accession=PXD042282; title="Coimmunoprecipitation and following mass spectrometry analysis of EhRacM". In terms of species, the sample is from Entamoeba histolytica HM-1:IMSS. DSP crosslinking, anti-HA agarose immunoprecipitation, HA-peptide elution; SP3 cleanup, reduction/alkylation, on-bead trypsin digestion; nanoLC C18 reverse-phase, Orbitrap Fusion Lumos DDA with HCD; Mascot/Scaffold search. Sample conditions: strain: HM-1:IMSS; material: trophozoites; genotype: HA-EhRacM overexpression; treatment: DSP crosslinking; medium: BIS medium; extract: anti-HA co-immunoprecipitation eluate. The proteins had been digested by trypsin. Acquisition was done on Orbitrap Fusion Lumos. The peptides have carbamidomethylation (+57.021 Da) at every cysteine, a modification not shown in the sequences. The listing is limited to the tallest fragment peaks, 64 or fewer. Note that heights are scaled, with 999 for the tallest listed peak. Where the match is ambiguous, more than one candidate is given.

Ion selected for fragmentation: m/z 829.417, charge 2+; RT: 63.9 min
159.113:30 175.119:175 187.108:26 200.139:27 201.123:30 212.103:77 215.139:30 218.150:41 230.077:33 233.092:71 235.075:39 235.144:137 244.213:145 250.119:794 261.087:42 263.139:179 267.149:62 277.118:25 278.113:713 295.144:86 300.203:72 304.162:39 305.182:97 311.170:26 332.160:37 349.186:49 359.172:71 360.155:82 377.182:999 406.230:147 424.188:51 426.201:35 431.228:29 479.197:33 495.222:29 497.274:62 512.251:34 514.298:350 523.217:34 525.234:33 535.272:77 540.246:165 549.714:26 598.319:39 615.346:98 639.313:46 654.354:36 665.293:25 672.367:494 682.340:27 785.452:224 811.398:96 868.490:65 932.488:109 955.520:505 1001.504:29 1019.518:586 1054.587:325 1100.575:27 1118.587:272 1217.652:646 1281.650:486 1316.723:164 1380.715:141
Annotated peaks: 175.119: y1, 304.162: y2, 514.298: y4, 615.346: y5, 672.367: y6, 785.452: y7, 932.488: y8, 1019.518: y9, 1118.587: y10, 1281.650: y11, 1380.715: y12, 278.113: b2, 377.182: b3, 540.246: b4, 639.313: b5, 497.274: y4-NH3, 598.319: y5-NH3, 654.354: y6-H2O, 868.490: y8-CH4SO, 955.520: y9-CH4SO, 1001.504: y9-H2O, 1054.587: y10-CH4SO, 1100.575: y10-H2O, 1217.652: y11-CH4SO, 1316.723: y12-CH4SO, 261.087: b2-NH3, 359.172: b3-H2O, 360.155: b3-NH3, 523.217: b4-NH3, 250.119: a2, 349.186: a3, 512.251: a4, 159.113: VS-CO internal, 187.108: VS internal, 235.075: SM[Oxidation] internal, 235.144: YV-CO internal, 263.139: YV internal, 426.201: YVY internal
Best candidate: NYVYVSM[Oxidation]IGTPLER - confident
Chemical formula: C74H116N18O23S
Monoisotopic mass: 1656.8181 Da
Intensity explained: 85%
Backbone bonds with an ion: 11 of 13
Measured neutral mass: 1656.819 Da